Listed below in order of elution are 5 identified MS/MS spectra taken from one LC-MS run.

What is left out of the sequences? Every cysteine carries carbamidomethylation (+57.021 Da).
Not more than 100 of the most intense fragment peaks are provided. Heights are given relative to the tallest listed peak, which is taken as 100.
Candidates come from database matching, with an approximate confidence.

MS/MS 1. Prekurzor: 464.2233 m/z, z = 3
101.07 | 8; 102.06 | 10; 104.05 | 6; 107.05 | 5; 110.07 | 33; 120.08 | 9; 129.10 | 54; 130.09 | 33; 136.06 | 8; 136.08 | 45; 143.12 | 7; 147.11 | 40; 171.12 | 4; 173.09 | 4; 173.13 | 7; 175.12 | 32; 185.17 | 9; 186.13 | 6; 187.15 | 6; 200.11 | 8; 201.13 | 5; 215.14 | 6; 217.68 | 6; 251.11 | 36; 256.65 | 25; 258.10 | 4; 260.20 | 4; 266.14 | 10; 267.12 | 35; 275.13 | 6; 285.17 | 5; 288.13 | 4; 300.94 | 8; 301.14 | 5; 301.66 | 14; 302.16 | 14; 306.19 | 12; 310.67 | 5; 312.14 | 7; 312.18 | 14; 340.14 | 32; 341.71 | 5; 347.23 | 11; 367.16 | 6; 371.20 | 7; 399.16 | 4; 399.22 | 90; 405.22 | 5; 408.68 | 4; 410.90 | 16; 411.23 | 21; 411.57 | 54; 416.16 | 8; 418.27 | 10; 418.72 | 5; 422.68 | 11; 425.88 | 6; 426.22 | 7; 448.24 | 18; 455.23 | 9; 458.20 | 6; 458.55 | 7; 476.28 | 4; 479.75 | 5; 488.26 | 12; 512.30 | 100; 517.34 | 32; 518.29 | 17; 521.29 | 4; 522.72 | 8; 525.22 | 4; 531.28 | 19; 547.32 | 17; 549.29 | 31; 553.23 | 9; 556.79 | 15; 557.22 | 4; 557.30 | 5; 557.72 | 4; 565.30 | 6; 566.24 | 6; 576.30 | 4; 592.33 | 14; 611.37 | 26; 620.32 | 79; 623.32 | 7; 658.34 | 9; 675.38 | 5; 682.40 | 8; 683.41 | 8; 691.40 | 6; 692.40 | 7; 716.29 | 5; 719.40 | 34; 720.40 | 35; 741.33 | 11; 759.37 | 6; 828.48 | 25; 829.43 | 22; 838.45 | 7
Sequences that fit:
1) DYHHYQAESIK (almost certain)
Fragment matches: 147.11: y1+ | 260.20: y2+ | 347.23: y3+ | 476.28: y4+ | 547.32: y5+ | 675.38: y6+ | 838.45: y7+ | 488.26: y8++ | 556.79: y9++ | 425.88: y10+++ | 416.16: b3+ | 553.23: b4+ | 716.29: b5+ | 422.68: b6++ | 458.20: b7++ | 522.72: b8++ | 566.24: b9++ | 129.10: y1-H2O+ | 130.09: y1-NH3+ | 658.34: y6-NH3+ | 479.75: y8-NH3++ | 557.72: b9-NH3++ | 251.11: a2+ | 458.55: parent-NH3+++ | 288.13: AES internal | 101.07: Imm-Q | 102.06: Imm-E | 110.07: Imm-H | 136.08: Imm-Y | 426.22: y10+++ 13C

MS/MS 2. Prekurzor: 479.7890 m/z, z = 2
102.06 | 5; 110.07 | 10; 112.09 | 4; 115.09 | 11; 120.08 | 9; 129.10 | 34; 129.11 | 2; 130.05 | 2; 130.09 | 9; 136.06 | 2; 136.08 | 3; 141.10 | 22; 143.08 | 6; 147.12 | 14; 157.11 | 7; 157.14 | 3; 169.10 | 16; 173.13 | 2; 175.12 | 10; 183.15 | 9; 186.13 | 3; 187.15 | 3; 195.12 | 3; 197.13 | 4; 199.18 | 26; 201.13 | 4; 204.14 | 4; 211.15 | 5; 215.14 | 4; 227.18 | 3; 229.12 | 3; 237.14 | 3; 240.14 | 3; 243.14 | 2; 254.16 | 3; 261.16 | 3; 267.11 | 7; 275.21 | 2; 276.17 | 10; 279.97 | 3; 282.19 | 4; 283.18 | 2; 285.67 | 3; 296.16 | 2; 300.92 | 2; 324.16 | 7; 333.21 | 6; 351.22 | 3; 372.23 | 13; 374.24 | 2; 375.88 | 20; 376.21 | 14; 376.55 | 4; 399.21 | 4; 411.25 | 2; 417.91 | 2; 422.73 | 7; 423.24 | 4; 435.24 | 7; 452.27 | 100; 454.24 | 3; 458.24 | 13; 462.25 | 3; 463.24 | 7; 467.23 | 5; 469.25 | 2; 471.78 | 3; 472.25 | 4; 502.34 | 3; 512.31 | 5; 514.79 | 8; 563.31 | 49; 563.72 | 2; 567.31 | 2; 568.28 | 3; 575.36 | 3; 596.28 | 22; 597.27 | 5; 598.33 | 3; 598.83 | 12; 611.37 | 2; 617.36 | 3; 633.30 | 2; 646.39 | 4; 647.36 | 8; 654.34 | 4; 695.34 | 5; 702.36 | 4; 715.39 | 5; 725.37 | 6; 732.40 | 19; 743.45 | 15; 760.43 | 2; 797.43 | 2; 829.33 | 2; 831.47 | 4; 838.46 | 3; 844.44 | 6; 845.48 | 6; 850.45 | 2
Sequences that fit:
1) LIDDKINK (highly likely)
Fragment matches: 147.12: y1+ | 261.16: y2+ | 374.24: y3+ | 502.34: y4+ | 617.36: y5+ | 732.40: y6+ | 845.48: y7+ | 423.24: y7++ | 227.18: b2+ | 129.10: y1-H2O+ | 130.09: y1-NH3+ | 199.18: a2+
Probable co-eluting peptide: HESLEVPASNVKK/3 at m/z 479.94, with 267.11: b2+ | 275.21: y2+ | 467.23: b4+ | 575.36: y5+ | 596.28: b5+ | 646.39: y6+ | 695.34: b6+ | 743.45: y7+

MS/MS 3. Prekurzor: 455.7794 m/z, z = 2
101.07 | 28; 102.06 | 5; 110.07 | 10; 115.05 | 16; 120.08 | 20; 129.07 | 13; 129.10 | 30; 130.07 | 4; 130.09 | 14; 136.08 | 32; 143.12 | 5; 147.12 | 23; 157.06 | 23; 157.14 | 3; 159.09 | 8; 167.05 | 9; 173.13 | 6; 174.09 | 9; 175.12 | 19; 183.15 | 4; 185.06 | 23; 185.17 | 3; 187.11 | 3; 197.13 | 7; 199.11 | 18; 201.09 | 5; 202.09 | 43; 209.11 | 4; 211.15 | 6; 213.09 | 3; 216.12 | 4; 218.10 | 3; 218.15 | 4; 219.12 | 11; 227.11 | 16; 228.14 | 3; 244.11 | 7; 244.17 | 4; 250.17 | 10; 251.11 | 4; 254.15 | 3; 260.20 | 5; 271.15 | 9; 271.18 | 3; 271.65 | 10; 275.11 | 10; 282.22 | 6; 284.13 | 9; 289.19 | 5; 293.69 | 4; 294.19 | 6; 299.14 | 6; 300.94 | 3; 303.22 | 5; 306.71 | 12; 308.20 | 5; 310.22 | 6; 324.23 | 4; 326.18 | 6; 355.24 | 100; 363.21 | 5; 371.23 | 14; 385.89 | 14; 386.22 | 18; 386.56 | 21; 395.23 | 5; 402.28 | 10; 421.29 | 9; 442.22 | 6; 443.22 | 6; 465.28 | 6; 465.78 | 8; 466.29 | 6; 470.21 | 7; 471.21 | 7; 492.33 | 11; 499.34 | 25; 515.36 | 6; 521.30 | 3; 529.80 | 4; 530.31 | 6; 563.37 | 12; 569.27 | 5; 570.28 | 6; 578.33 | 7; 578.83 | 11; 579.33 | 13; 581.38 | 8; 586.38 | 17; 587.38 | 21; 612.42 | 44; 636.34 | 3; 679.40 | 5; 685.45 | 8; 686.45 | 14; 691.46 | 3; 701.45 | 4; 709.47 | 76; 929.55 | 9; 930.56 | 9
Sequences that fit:
1) SNPPLLAAK (almost certain)
Fragment matches: 147.12: y1+ | 218.15: y2+ | 289.19: y3+ | 515.36: y5+ | 612.42: y6+ | 306.71: y6++ | 709.47: y7+ | 355.24: y7++ | 202.09: b2+ | 299.14: b3+ | 129.10: y1-H2O+ | 130.09: y1-NH3+ | 271.18: y3-H2O+ | 185.06: b2-NH3+ | 174.09: a2+ | 271.15: a3+ | 308.20: PPL internal | 324.23: PLL internal | 421.29: PPLL internal | 492.33: PPLLA internal | 563.37: PPLLAA internal

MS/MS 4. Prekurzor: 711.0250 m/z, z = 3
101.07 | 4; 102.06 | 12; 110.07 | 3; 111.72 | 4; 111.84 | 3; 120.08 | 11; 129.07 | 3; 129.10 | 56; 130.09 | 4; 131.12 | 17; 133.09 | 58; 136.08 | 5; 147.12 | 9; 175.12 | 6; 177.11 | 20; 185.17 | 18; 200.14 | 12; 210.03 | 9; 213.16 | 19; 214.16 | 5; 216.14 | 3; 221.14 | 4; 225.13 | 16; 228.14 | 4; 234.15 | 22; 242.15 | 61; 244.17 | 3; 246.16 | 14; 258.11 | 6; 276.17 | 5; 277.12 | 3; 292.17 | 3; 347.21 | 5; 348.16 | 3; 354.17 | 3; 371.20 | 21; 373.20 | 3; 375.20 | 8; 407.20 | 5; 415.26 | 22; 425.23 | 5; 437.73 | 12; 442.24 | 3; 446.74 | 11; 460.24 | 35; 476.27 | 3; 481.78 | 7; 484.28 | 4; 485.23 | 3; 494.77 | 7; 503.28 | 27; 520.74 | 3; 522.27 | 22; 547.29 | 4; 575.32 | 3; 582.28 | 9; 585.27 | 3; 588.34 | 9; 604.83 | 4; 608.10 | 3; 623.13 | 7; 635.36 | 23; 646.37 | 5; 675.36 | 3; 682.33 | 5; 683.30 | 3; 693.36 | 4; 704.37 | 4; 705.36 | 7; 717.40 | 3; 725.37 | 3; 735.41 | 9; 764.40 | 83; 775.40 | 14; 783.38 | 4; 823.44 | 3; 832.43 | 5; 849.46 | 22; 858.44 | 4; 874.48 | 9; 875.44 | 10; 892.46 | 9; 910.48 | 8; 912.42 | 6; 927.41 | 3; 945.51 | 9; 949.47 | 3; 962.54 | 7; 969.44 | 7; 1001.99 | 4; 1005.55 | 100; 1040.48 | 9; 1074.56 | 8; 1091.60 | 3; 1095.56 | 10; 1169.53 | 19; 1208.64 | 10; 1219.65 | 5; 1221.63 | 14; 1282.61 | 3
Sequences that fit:
1) KYDFQTEGAEINFKPESK (almost certain)
Fragment matches: 147.12: y1+ | 234.15: y2+ | 460.24: y4+ | 588.34: y5+ | 735.41: y6+ | 849.46: y7+ | 425.23: y7++ | 962.54: y8+ | 481.78: y8++ | 1091.60: y9+ | 1219.65: y11+ | 725.37: y13++ | 1001.99: y17++ | 292.17: b2+ | 407.20: b3+ | 682.33: b5+ | 783.38: b6+ | 912.42: b7+ | 969.44: b8+ | 485.23: b8++ | 1040.48: b9+ | 520.74: b9++ | 1169.53: b10+ | 585.27: b10++ | 1282.61: b11+ | 949.47: b16++ | 129.10: y1-H2O+ | 130.09: y1-NH3+ | 216.14: y2-H2O+ | 442.24: y4-H2O+ | 717.40: y6-H2O+ | 832.43: y7-NH3+ | 945.51: y8-NH3+ | 1074.56: y9-NH3+ | 705.36: parent-NH3+++ | 258.11: EGA internal | 371.20: GAEI internal | 101.07: Imm-Q | 102.06: Imm-E | 120.08: Imm-F | 136.08: Imm-Y
Probable co-eluting peptide: AKFEAVAEDIATR/2 at m/z 710.89, with 175.12: y1+ | 200.14: b2+ | 347.21: b3+ | 547.29: b5+ | 575.32: y5+ | 646.37: b6+ | 704.37: y6+ | 775.40: y7+ | 874.48: y8+ | 1221.63: y11+

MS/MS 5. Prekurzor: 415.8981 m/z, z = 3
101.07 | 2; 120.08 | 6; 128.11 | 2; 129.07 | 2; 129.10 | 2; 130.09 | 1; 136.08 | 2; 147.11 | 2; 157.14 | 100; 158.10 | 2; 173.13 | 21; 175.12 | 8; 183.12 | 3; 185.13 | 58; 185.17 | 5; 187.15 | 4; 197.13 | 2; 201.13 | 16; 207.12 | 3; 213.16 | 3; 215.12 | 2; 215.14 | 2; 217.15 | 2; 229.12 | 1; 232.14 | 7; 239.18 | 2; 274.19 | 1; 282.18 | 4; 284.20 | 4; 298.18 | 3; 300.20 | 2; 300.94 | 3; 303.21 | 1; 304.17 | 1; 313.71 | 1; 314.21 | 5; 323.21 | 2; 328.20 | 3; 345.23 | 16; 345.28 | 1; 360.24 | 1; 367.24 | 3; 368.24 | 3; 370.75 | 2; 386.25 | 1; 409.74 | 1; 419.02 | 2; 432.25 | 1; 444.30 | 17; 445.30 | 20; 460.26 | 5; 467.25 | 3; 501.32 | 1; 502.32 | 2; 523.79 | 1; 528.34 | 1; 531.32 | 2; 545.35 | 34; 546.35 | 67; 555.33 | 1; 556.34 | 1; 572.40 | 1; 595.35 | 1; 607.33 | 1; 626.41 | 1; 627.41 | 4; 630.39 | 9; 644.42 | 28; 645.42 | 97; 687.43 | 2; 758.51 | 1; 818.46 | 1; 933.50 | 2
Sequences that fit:
1) AGAIDMDVLGKR (highly likely)
Fragment matches: 175.12: y1+ | 360.24: y3+ | 572.40: y5+ | 687.43: y6+ | 818.46: y7+ | 409.74: y7++ | 933.50: y8+ | 467.25: y8++ | 523.79: y9++ | 129.07: b2+ | 158.10: y1-NH3+ | 101.07: a2+
Probable co-eluting peptide: AIVTVLGR/2 at m/z 414.78, with 185.13: b2+ | 232.14: y2+ | 284.20: b3+ | 345.23: y3+ | 444.30: y4+ | 545.35: y5+ | 644.42: y6+

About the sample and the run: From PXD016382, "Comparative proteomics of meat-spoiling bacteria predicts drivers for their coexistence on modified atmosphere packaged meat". Experimental condition: material: bacterial cells; medium: meat simulation medium; time: exponential growth phase. Proteolytic enzyme: trypsin. The fragmentation method was HCD, and the measurements were made on Q Exactive HF-X.